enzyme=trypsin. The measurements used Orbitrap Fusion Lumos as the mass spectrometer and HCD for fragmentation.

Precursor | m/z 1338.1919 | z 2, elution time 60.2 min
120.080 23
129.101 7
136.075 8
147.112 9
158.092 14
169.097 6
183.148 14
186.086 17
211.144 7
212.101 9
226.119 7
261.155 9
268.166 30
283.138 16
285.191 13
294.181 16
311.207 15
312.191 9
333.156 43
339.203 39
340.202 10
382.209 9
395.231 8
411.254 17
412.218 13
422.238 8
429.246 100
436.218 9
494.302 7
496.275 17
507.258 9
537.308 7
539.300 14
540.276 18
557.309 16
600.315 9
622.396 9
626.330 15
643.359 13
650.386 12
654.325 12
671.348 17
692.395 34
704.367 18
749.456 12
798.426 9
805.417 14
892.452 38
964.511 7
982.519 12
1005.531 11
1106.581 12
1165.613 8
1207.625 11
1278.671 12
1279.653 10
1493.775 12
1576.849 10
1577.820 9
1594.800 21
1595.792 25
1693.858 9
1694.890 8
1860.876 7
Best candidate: NAFPLGAPTLVTSQATTLSTFQPANK - 0.90
PTMs: none
Elemental formula: C120H191N31O38
Calculated monoisotopic mass: 2674.3966 Da
Precursor error: -10.2 ppm
Intensity explained: 69%
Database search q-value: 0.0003
Neutral mass: 2674.369 Da
Stretches of unproven order: N1-A2, P4-G6, P8-L10, S13-Q14, P23-A24
Assigned peaks:
120.080 23 imm(F)
129.101 7 y1-H2O
136.075 8 ?
147.112 9 y1
158.092 14 a2
169.097 6 internal AP
183.148 14 internal PL-CO
186.086 17 b2
211.144 7 internal PL
212.101 9 ?
226.119 7 internal QP
261.155 9 y2
268.166 30 internal PLG
283.138 16 internal PAN
285.191 13 ?
294.181 16 internal PTL-H2O
311.207 15 ?
312.191 9 internal PTL
333.156 43 b3
339.203 39 internal PLGA
340.202 10 ?
382.209 9 ?
395.231 8 ?
411.254 17 ?
412.218 13 y4-NH3
422.238 8 ?
429.246 100 y4
436.218 9 ?
494.302 7 ?
496.275 17 ?
507.258 9 ?
537.308 7 ?
539.300 14 ?
540.276 18 y5-NH3
557.309 16 y5
600.315 9 b6
622.396 9 ?
626.330 15 ?
643.359 13 a7
650.386 12 ?
654.325 12 b7-NH3
671.348 17 b7
692.395 34 ?
704.367 18 y6
749.456 12 ?
798.426 9 ?
805.417 14 y7
892.452 38 y8
964.511 7 b10-H2O
982.519 12 b10
1005.531 11 y9
1106.581 12 y10
1165.613 8 b12-NH3
1207.625 11 y11
1278.671 12 y12
1279.653 10 ?
1493.775 12 y14
1576.849 10 ?
1577.820 9 ?
1594.800 21 y15
1595.792 25 y15 M+1
1693.858 9 y16
1694.890 8 ?
1860.876 7 ?